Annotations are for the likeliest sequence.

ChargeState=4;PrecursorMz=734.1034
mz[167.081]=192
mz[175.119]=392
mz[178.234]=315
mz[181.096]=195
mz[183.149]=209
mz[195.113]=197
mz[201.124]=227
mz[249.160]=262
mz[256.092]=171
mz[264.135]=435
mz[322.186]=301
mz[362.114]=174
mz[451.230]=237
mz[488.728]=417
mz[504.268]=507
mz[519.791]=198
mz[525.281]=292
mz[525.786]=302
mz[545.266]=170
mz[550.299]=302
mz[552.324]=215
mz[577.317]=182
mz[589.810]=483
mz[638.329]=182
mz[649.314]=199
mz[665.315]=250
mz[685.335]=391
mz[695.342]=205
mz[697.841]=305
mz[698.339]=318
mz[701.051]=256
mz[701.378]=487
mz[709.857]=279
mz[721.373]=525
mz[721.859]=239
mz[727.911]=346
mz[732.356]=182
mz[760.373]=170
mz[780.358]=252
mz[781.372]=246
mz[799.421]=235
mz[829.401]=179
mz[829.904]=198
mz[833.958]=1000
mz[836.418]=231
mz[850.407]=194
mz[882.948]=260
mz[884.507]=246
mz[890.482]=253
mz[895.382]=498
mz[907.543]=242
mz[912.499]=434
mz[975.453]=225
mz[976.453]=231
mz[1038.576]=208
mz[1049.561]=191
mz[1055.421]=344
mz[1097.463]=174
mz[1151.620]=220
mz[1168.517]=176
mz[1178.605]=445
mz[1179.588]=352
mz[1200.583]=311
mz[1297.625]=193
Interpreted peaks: y10 = 1200.583, y11 = 1297.625, y11^2+ = 649.314, y12^2+ = 697.841, b9 = 799.421, b10 = 912.499, b11 = 1049.561, b11^2+ = 525.281, b12 = 1178.605, b12^2+ = 589.810, b13^2+ = 638.329, y13-H3PO4^2+ = 732.356, y15-H3PO4^2+ = 829.401, y20-NH3^2+ = 1168.517, b15-H3PO4^2+ = 721.373, a10 = 884.507, b11^2+ M+1 = 525.786, y12^2+ M+1 = 698.339, y15-H3PO4^2+ M+1 = 829.904
Assignment: RGPAGAAAFLHEPPS[Phospho]PPPSFDHYLGHK
Confidence: 0.90
Modifications: phosphorylation on S15
Theoretical neutral mass: 2932.3810 Da
Share of listed intensity explained: 30%
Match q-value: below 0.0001
From protein: Protein FAM171A2 (Fam171a2, A2A699)
Residues: 461-487
Protein's organism: Mus musculus
Observed mass: 2932.384 Da

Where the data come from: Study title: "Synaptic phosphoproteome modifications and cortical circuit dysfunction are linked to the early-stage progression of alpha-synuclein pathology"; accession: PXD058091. Sample species: Mus musculus. Sample conditions: strain: C57; material: sensorimotor cortex homogenate; treatment: monomeric alpha-synuclein (control); time: 3 months post-injection; extract: phosphopeptide enrichment (PolyMAC). Peptides were generated by digestion with trypsin. Measured on Orbitrap Fusion Lumos (HCD).